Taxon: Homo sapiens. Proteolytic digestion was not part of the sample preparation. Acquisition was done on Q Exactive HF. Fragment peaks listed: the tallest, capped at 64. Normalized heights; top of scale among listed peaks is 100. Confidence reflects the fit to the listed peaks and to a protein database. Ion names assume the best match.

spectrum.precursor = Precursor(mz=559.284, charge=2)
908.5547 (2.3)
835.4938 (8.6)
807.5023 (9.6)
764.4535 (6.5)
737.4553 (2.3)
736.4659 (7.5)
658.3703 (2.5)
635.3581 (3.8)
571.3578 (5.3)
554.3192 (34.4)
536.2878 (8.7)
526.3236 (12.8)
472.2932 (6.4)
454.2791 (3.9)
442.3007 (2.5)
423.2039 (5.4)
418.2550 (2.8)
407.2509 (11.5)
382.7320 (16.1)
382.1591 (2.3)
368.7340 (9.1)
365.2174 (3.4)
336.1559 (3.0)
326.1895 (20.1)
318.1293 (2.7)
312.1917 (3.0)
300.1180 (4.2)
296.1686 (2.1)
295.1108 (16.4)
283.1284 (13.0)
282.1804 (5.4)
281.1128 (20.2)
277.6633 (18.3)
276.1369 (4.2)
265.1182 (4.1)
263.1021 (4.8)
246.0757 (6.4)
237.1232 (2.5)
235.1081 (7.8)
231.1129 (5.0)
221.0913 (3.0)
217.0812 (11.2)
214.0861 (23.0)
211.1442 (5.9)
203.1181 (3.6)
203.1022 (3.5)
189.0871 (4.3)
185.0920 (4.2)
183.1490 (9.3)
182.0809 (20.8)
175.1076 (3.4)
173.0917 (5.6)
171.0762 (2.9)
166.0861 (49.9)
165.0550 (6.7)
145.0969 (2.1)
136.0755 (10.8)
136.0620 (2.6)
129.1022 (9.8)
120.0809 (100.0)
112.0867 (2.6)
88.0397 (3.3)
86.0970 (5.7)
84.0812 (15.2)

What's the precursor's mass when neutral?
1116.553 Da, the result of (m/z minus 1.00728) times 2.

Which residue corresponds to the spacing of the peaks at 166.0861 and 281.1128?
Gap 115.0267: aspartate (D), residue mass 115.0269.

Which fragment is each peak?
84.0812 → K-NH3 immonium
86.0970 → L/I immonium
88.0397 → D immonium
120.0809 → F immonium
166.0861 → y1
231.1129 → b2-CH4SO
263.1021 → y2-H2O
281.1128 → y2
295.1108 → b2
300.1180 → TTD-H2O internal
318.1293 → TTD internal
382.1591 → y3
423.2039 → b3
442.3007 → KIVT internal
472.2932 → b4-CH4SO
536.2878 → b4
571.3578 → b5-CH4SO
635.3581 → b5

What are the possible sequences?
1) FM(ox)KIVTTDF (confidence 99%)